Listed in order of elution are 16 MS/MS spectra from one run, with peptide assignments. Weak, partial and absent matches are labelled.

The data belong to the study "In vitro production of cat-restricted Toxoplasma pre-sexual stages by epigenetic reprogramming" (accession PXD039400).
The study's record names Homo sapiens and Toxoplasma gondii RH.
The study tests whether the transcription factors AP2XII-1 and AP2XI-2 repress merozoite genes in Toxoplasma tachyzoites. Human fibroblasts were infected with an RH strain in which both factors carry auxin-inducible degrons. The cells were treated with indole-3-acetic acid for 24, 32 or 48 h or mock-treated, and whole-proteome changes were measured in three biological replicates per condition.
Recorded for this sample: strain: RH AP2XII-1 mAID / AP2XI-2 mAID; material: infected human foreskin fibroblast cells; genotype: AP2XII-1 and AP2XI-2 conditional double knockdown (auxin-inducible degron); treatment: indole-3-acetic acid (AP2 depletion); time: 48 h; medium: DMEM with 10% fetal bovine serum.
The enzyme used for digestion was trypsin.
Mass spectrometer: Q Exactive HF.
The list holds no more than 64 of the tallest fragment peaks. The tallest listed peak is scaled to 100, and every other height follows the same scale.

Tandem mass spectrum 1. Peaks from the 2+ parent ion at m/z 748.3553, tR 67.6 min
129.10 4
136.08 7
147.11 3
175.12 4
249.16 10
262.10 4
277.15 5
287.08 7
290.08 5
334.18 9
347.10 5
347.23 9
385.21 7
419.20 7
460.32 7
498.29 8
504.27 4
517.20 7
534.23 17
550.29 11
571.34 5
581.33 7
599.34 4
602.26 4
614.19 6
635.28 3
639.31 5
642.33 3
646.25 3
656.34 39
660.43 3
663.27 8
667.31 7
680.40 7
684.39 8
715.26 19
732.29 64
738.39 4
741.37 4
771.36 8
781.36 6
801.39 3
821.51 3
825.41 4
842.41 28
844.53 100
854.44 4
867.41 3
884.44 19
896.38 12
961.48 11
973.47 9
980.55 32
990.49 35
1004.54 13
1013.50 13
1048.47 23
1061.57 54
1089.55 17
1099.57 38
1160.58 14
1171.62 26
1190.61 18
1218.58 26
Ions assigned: 147.11 is y1; 347.23 is y3; 460.32 is y4; 660.43 is y6; 844.53 is y8; 1004.54 is y9; 1061.57 is y10; 1190.61 is y11; 129.10 is y1-18; 667.31 is y12-17^2+; 287.08 is b3-18; 347.10 is C[Carbamidomethyl]EG internal; 385.21 is PSSL internal; 498.29 is PSSLI internal; 599.34 is PSSLIT internal
ID: GSC[Carbamidomethyl]EGC[Carbamidomethyl]PSSLITVK picked at isotope +1 (0.99)
Calculated monoisotopic mass: 1493.6854 Da
Intensity explained: 29%
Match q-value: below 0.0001

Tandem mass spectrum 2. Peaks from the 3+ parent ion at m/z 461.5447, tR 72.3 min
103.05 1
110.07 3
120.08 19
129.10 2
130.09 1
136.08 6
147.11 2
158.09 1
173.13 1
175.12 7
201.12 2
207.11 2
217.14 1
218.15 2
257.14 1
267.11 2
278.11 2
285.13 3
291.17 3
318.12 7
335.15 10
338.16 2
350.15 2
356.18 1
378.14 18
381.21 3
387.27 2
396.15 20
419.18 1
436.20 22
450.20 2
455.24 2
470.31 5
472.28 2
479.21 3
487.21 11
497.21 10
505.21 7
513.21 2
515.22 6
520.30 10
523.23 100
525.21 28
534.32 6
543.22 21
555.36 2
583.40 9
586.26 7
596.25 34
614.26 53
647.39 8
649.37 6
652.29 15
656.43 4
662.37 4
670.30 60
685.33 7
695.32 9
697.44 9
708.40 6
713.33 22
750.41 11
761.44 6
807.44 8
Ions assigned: 175.12 is y1; 335.15 is y2; 436.20 is y3; 523.23 is y4; 670.30 is y5; 396.15 is b3; 543.22 is b4; 614.26 is b5; 713.33 is b6; 158.09 is y1-17; 318.12 is y2-17; 652.29 is y5-18; 378.14 is b3-18; 525.21 is b4-18; 596.25 is b5-18; 695.32 is b6-18; 515.22 is a4; 586.26 is a5; 685.33 is a6; 257.14 is HF-28 internal; 267.11 is EH internal; 285.13 is HF internal; 356.18 is HFA internal; 455.24 is HFAV internal; 110.07 is imm. H; 120.08 is imm. F
ID: EEHFAVFSTC[Carbamidomethyl]R (0.99)
Calculated monoisotopic mass: 1381.6085 Da
Precursor mass error: +2.7 ppm
Intensity explained: 74%
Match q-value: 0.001
Source protein: SAG-related sequence SRS25 (BN1205_035070, B9PSP5)
Position in protein: 26-36

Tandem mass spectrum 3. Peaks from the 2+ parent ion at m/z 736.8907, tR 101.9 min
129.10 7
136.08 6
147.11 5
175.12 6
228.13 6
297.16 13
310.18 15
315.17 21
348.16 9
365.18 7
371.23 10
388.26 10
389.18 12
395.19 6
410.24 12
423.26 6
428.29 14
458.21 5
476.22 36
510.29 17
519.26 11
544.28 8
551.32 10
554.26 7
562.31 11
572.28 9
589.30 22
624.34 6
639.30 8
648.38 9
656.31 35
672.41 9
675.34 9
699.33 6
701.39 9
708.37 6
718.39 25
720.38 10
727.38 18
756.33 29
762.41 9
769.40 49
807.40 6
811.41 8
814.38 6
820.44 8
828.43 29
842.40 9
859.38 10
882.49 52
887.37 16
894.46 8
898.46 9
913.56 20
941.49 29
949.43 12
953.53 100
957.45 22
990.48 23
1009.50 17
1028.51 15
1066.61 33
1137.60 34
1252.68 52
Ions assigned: 175.12 is y1; 519.26 is y4; 656.31 is y5; 769.40 is y6; 882.49 is y7; 953.53 is y8; 1066.61 is y9; 1252.68 is y11; 589.30 is b6; 727.38 is parent-17^2+
ID: AFGEIALIHNTER picked at isotope +2 (0.99)
Calculated monoisotopic mass: 1469.7627 Da
Intensity explained: 36%
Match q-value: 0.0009

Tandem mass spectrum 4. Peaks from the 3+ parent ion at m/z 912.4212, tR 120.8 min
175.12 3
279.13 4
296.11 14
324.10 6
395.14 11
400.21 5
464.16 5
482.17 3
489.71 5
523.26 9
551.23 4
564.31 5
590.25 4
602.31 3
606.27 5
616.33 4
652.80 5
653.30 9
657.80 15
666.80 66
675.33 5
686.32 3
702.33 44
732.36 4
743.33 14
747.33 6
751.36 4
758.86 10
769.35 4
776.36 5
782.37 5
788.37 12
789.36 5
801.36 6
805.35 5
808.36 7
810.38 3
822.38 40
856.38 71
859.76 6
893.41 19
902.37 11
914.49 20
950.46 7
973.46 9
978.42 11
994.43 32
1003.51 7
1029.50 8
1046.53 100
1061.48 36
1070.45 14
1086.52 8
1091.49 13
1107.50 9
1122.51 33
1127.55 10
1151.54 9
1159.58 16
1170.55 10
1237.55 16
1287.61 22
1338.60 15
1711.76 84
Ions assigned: 175.12 is y1; 822.38 is y7; 994.43 is y9; 1122.51 is y10; 1237.55 is y11; 1338.60 is y12; 743.33 is y13^2+; 1711.76 is y15; 856.38 is y15^2+; 324.10 is b2; 395.14 is b3; 482.17 is b4; 893.41 is b8; 805.35 is y7-17; 1061.48 is y19-17^2+; 464.16 is b4-18; 296.11 is a2; 590.25 is PEFTD internal
ID: C[Carbamidomethyl]YASLQAVEPEFTDKGDGTIESC[Carbamidomethyl]R picked at isotope +2 (0.90)
Calculated monoisotopic mass: 2732.2058 Da
Intensity explained: 43%
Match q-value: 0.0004
Source protein: CCDC25 protein (BN1205_069070, B6KF29)
Position in protein: 192-215

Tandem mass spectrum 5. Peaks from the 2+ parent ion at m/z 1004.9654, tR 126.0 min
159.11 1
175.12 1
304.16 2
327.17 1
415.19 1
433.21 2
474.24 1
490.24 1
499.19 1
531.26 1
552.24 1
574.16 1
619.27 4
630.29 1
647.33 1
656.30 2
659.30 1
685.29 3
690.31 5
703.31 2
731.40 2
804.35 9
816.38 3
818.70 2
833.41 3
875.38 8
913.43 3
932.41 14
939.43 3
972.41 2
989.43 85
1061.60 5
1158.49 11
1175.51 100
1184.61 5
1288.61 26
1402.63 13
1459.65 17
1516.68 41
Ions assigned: 175.12 is y1; 304.16 is y2; 433.21 is y3; 619.27 is y5; 690.31 is y6; 804.35 is y7; 875.38 is y8; 932.41 is y9; 989.43 is y10; 1175.51 is y11; 1288.61 is y12; 1402.63 is y13; 1459.65 is y14; 1516.68 is y15; 833.41 is b9; 415.19 is y3-18; 972.41 is y10-17; 1158.49 is y11-17; 327.17 is b4-18; 474.24 is b5-18; 531.26 is b6-18; 703.31 is b8-17; 816.38 is b9-17; 159.11 is a2
ID: SVGTFGGNLWGGANAGEEER picked at isotope +1 (0.99)
Calculated monoisotopic mass: 2006.9082 Da
Intensity explained: 92%
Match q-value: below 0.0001
Source protein: poly(A)-specific ribonuclease (BN1205_074125, V4Z9T3)
Position in protein: 587-606

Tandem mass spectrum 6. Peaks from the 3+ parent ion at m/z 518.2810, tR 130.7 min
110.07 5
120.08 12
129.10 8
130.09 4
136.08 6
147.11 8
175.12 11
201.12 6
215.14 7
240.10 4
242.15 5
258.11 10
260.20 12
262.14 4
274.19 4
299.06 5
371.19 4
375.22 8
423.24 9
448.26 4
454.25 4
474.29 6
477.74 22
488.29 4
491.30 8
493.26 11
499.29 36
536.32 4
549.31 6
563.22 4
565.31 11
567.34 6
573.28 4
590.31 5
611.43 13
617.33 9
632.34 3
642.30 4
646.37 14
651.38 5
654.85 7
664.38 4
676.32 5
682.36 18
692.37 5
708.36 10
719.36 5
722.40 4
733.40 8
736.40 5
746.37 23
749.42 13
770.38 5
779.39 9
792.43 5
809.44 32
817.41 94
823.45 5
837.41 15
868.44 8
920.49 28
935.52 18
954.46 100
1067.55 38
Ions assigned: 175.12 is y1; 488.29 is y4; 617.33 is y5; 746.37 is y6; 817.41 is y7; 954.46 is y8; 477.74 is y8^2+; 1067.55 is y9; 654.85 is y12^2+; 719.36 is y13^2+; 371.19 is b4; 215.14 is a2; 240.10 is EGA-18 internal; 242.15 is GAL internal; 258.11 is EGA internal; 110.07 is imm. H
ID: LEGALLHAEEELAR picked at isotope +2 (0.99)
Calculated monoisotopic mass: 1549.8100 Da
Intensity explained: 45%
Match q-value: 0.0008

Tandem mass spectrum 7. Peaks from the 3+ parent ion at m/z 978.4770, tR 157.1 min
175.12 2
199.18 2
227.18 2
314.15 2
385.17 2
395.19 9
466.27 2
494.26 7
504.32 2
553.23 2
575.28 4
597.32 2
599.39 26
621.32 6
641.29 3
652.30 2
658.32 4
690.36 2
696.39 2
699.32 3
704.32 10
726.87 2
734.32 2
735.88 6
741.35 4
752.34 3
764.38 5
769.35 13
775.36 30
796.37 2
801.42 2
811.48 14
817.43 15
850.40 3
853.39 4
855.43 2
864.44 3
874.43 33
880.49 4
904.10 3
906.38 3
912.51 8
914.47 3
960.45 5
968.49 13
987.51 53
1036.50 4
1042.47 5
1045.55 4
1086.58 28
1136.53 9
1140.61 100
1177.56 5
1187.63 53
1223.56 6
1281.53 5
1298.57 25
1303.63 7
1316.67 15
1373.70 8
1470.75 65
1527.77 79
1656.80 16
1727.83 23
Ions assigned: 175.12 is y1; 599.39 is y5; 811.48 is y7; 912.51 is y8; 1140.61 is y10; 817.43 is y15^2+; 385.17 is b4; 641.29 is b6; 769.35 is b7; 1298.57 is b12; 1281.53 is b12-17; 395.19 is EPPA internal; 494.26 is PPAEV internal
ID: APSEQQQPSESEPPAEVPMTPDPLTLR picked at isotope +2 (0.90)
Calculated monoisotopic mass: 2930.3968 Da
Intensity explained: 29%
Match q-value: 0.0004
Source protein: Mitochondrial association factor 1 form a1 (MAF1a1, A0A193AUK9)
Position in protein: 140-166

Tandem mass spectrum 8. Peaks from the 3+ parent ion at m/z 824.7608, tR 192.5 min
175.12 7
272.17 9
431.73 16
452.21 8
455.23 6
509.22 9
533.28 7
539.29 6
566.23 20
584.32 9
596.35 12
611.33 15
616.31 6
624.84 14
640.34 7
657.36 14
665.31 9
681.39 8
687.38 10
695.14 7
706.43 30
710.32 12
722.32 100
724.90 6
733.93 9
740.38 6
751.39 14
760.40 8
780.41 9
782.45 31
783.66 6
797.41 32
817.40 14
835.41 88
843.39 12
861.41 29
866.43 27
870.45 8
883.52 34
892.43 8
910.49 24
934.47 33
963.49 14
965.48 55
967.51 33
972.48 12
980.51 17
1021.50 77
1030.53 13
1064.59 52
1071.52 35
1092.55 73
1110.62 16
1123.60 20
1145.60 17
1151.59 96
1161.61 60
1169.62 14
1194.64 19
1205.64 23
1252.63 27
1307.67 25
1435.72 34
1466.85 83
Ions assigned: 175.12 is y1; 509.22 is y4; 566.23 is y5; 665.31 is y6; 722.32 is y7; 835.41 is y8; 934.47 is y9; 1021.50 is y10; 1092.55 is y11; 1205.64 is y12; 539.29 is b5; 980.51 is b10; 817.40 is y8-18; 866.43 is y19-17^2+; 963.49 is b10-17; 760.40 is b17-18^2+
ID: QAKPNALGEAGAGTLASVLGVGSSC[Carbamidomethyl]R picked at isotope +1 (0.90)
Calculated monoisotopic mass: 2470.2598 Da
Intensity explained: 34%
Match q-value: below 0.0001
Source protein: Ras family domain-containing protein (BN1205_002720, B6KHC8)
Position in protein: 445-470

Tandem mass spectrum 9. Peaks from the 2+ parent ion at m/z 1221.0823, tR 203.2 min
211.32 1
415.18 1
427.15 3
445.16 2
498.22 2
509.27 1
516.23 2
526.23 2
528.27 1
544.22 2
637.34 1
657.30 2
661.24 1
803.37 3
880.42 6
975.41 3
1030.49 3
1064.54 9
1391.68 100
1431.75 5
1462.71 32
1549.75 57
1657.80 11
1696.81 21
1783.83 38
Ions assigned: 637.34 is y5; 880.42 is y7; 1064.54 is y9; 1391.68 is y12; 1462.71 is y13; 1549.75 is y14; 1696.81 is y15; 1783.83 is y16; 445.16 is b4; 544.22 is b5; 657.30 is b6; 427.15 is b4-18; 516.23 is a5; 415.18 is AEDV internal
ID: EAEDVLSFSAPTEAINEYEVAR picked at isotope +1 (0.90)
Calculated monoisotopic mass: 2439.1442 Da
Intensity explained: 89%
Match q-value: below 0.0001

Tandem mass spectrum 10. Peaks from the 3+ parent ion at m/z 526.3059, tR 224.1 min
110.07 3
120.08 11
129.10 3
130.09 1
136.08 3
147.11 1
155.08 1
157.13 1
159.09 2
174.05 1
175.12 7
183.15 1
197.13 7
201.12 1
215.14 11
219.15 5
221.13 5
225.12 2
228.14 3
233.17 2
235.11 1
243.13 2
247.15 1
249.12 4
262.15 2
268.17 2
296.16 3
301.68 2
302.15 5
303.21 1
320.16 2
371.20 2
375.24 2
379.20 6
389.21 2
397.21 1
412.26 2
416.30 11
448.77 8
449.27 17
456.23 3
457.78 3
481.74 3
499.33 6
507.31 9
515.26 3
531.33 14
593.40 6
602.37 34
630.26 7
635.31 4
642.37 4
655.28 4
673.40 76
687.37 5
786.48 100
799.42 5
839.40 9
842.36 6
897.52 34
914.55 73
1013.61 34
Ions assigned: 175.12 is y1; 303.21 is y2; 416.30 is y3; 531.33 is y4; 602.37 is y5; 301.68 is y5^2+; 673.40 is y6; 786.48 is y7; 914.55 is y8; 457.78 is y8^2+; 1013.61 is y9; 507.31 is y9^2+; 243.13 is b2; 897.52 is y8-17; 448.77 is y8-18^2+; 449.27 is y8-17^2+; 225.12 is b2-18; 296.16 is b3-18; 397.21 is b4-18; 215.14 is a2; 219.15 is FV-28 internal; 221.13 is TF-28 internal; 228.14 is VQ internal; 247.15 is FV internal; 249.12 is TF internal; 120.08 is imm. F
ID: ELATFVQLAADLKR picked at isotope +2 (0.99)
Calculated monoisotopic mass: 1573.8828 Da
Intensity explained: 80%
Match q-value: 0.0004
Source protein: TPR domain-containing protein (BN1205_083045, V4Z0B6)
Position in protein: 75-88

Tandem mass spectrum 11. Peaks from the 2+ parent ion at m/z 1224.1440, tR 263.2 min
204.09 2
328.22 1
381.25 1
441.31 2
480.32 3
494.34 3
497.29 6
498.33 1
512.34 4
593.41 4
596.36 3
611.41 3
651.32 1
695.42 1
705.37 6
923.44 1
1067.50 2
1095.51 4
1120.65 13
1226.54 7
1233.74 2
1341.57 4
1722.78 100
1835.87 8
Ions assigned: 705.37 is y6; 1095.51 is y10; 1226.54 is y11; 1341.57 is y12; 1722.78 is y16; 1835.87 is y17; 328.22 is b3; 441.31 is b4; 512.34 is b5; 611.41 is b6; 494.34 is b5-18; 593.41 is b6-18; 381.25 is AVIP internal
ID: TIILAVIPANVDMSTSDALQMSR picked at isotope +1 (0.90)
Calculated monoisotopic mass: 2445.2607 Da
Intensity explained: 81%
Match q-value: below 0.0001
Source protein: Dynamin-like protein, putative (BN1205_058930, B9Q341)
Position in protein: 207-229

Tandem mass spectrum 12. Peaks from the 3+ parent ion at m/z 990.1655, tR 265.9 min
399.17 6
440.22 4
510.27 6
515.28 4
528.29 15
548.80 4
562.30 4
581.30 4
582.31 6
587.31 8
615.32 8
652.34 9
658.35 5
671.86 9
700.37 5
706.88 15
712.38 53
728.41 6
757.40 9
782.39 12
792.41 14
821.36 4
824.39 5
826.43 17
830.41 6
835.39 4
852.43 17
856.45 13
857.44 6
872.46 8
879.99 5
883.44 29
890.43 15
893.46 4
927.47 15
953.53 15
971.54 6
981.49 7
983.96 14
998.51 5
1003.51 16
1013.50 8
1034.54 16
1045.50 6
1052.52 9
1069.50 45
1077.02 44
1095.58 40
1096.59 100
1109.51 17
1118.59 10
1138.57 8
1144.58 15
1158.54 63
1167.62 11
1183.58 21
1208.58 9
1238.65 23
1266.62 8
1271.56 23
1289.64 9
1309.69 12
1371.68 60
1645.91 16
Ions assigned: -
ID: unidentified

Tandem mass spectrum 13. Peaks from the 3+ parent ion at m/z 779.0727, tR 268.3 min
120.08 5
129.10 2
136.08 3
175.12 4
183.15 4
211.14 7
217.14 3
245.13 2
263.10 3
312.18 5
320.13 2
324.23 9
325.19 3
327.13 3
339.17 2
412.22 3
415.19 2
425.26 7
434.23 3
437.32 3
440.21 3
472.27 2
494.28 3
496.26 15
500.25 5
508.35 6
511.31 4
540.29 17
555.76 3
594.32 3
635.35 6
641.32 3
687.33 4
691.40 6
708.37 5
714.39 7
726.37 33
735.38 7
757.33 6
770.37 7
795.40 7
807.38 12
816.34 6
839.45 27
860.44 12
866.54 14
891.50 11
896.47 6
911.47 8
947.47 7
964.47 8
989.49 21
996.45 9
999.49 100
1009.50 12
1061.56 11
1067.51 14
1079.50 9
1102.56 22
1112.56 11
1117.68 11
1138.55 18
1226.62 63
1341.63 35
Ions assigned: 175.12 is y1; 312.18 is y2; 425.26 is y3; 540.29 is y4; 726.37 is y5; 839.45 is y6; 999.49 is y7; 500.25 is y7^2+; 1112.56 is y8; 1226.62 is y10; 1341.63 is y11; 807.38 is y15^2+; 708.37 is y5-18; 947.47 is y18-17^2+; 183.15 is PL-28 internal; 211.14 is PL internal; 324.23 is PLL internal; 437.32 is PLLL internal; 508.35 is PLLLA internal
ID: GGVPLLLASGGADGGIC[Carbamidomethyl]LWDIHR picked at isotope +1 (0.99)
Calculated monoisotopic mass: 2333.1950 Da
Intensity explained: 53%
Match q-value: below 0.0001
Source protein: U4/U6 small nuclear ribonucleoprotein, putative (BN1205_103410, B9QJJ0)
Position in protein: 404-426

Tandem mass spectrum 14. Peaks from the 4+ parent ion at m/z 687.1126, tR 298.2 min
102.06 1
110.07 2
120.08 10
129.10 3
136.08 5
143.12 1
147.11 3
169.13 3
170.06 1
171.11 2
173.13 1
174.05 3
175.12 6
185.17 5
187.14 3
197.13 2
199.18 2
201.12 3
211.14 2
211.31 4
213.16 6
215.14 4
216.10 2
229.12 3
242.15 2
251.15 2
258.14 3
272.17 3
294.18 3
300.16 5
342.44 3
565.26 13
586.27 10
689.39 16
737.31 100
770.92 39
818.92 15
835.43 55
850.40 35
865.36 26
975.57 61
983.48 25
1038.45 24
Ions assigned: 147.11 is y1; 565.26 is y4; 737.31 is y6; 850.40 is y7; 770.92 is b14^2+; 835.43 is b15^2+; 689.39 is b19^3+; 129.10 is y1-18; 258.14 is y2-18; 143.12 is VA-28 internal; 169.13 is PV-28 internal; 171.11 is VA internal; 173.13 is SL-28 internal; 187.14 is LT-28 internal; 197.13 is PV internal; 201.12 is SL internal; 215.14 is LT internal; 229.12 is DL internal; 251.15 is LH internal; 300.16 is ADL internal; 102.06 is imm. E; 110.07 is imm. H; 120.08 is imm. F
ID: FSLHLM[Oxidation]KPVADLTAELLIGDAW[Dioxidation]EK (0.35)

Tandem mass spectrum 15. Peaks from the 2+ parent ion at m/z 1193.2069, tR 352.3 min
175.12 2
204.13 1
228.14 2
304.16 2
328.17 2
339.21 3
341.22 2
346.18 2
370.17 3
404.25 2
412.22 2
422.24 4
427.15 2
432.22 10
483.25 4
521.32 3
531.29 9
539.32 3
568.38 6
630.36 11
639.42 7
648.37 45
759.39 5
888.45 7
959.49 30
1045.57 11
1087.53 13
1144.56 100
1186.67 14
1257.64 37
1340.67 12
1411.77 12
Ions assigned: 204.13 is y2; 404.25 is y4; 648.37 is y6; 1186.67 is y11; 568.38 is b5; 639.42 is b6; 630.36 is y6-18; 339.21 is b3-17; 341.22 is VQL internal; 539.32 is PLQTV internal
ID: KVQLVAAFLDLPLQTVPFTVGK picked at isotope +1 (0.85)
Calculated monoisotopic mass: 2383.3879 Da
Intensity explained: 26%
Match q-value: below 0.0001
Source protein: Elongation factor 1-gamma, putative (BN1205_007630, B9Q2T3)
Position in protein: 14-35

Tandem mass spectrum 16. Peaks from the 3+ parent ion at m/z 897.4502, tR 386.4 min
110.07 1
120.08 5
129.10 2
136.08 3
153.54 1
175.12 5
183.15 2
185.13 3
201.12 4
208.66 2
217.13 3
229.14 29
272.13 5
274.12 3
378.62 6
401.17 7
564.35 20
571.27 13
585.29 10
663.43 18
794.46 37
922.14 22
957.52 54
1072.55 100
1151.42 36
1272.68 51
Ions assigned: 175.12 is y1; 564.35 is y4; 663.43 is y5; 794.46 is y6; 957.52 is y7; 1072.55 is y8; 1272.68 is y10; 272.13 is b3; 401.17 is b4; 185.13 is LA internal; 201.12 is SL internal; 120.08 is imm. F; 136.08 is imm. Y
ID: GDVEVLAINDPFM[Oxidation]SLDYMVYLLR picked at isotope +1 (0.85)
Calculated monoisotopic mass: 2688.3179 Da
Intensity explained: 70%
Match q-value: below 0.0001